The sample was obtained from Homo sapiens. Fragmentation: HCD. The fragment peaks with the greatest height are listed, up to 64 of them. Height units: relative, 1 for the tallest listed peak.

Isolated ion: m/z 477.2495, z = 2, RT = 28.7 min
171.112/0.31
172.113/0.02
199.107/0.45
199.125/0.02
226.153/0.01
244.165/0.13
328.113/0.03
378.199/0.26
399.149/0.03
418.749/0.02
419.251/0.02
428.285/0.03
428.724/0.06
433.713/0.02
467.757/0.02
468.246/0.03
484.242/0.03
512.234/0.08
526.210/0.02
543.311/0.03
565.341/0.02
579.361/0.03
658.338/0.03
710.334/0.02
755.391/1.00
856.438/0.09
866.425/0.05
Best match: PTPDDALPK
Confidence in the match: very strong
Not ruled out: nothing close
Modified residues: none | Formula: C42H68N10O15 | Calculated mass: 952.4866 Da | Mass error: -2.2 ppm | Intensity explained: 92% | Backbone bonds with an ion: 6 of 8 | Protein's organism: Homo sapiens | Measured neutral mass: 952.484 Da
Identified fragments: 171.112 [a(2)], 172.113 [a(2) 13C], 199.107 [b(2)], 226.153 [y(2)-18], 244.165 [y(2)], 328.113 [internal PDD], 378.199 [y(7)^2+], 399.149 [internal PDDA], 428.285 [y(4)], 428.724 [y(8)^2+], 468.246 [p-18^2+], 512.234 [internal PDDAL], 526.210 [b(5)], 543.311 [y(5)], 658.338 [y(6)], 710.334 [b(7)], 755.391 [y(7)], 856.438 [y(8)]